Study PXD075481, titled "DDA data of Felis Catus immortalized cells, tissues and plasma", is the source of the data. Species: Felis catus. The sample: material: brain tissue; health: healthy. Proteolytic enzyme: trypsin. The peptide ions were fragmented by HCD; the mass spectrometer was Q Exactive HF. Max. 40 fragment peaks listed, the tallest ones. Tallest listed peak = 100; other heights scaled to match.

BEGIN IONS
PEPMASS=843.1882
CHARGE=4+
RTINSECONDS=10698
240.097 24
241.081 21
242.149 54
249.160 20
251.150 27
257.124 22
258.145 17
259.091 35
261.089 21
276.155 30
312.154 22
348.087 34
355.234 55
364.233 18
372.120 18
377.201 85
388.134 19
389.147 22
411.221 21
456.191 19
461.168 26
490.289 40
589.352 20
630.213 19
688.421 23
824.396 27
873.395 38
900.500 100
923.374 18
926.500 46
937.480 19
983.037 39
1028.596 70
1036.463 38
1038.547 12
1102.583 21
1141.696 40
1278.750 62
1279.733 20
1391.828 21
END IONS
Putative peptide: ILQMEEEYIQQLCEDIIHLKPDVVITEK
Est. probability: 99%
Mods: none
Elemental formula: C150H245N35O48S2
Precursor mass error: -0.3 ppm
Intensity explained: 86%
Bond coverage: 15 of 27
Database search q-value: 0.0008
Observed mass: 3368.724 Da
Fragment matches: 276.155 = y2; 377.201 = y3; 490.289 = y4; 589.352 = y5; 688.421 = y6; 900.500 = y8; 1028.596 = y9; 1141.696 = y10; 1278.750 = y11; 1391.828 = y12; 926.500 = y16^2; 983.037 = y17^2; 355.234 = b3; 873.395 = b7; 1036.463 = b8; 258.145 = y2-H2O; 1038.547 = y18-NH3^2; 1102.583 = y19-NH3^2; 241.081 = internal EE-H2O; 242.149 = internal LQ; 251.150 = internal IH; 257.124 = internal QQ; 259.091 = internal EE; 261.089 = internal ME; 312.154 = internal PDV; 348.087 = internal CED; 364.233 = internal IIH; 388.134 = internal EEE; 389.147 = internal QME; 411.221 = internal PDVV; 461.168 = internal LCED